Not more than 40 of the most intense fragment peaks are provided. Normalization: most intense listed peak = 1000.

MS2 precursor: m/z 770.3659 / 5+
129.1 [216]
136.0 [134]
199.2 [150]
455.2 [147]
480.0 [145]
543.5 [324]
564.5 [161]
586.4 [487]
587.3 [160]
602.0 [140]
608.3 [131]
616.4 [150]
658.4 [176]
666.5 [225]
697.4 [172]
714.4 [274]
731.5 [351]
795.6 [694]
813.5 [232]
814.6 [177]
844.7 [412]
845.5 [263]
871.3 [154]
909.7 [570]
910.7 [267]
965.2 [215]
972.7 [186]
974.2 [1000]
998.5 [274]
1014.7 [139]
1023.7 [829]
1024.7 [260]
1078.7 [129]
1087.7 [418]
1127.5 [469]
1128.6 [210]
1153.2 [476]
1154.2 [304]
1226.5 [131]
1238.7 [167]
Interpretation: LEHEVFDAGEVFGIMQVEEVEEEEDEAAREVRK, probability 90%
Theoretical neutral mass: 3846.7894 Da; Precursor mass error: +1.0 ppm; Explained intensity: 57%; Bond coverage: 13 of 32; Protein's organism: Homo sapiens; Measured neutral mass: 3846.793 Da; Order not shown by the fragments: L1-V5, F6-G9, F12-I14, E19-V20, E24-D25, E26-K33
Ions assigned: 129.1 -> y1-H2O, 480.0 -> y8++, 564.5 -> b10++, 602.0 -> y10++, 608.3 -> b5, 666.5 -> y11++, 795.6 -> y13++, 909.7 -> y15++, 965.2 -> y16-H2O++, 974.2 -> y16++, 998.5 -> b9, 1014.7 -> y17-H2O++, 1023.7 -> y17++, 1078.7 -> y18-H2O++, 1087.7 -> y18++, 1127.5 -> b10, 1128.6 -> b10 isotope, 1153.2 -> y19++, 1226.5 -> b11

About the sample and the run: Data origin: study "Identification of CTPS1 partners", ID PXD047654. The origin of the sample is Homo sapiens. Recorded for this sample: strain: HEK293T; material: cells; extract: GFP-Trap immunoprecipitate, on-bead tryptic digest. Proteins were subjected to digestion with trypsin. These are HCD spectra acquired on Orbitrap Fusion. MS2 resolution: low (0.5 m/z tolerance).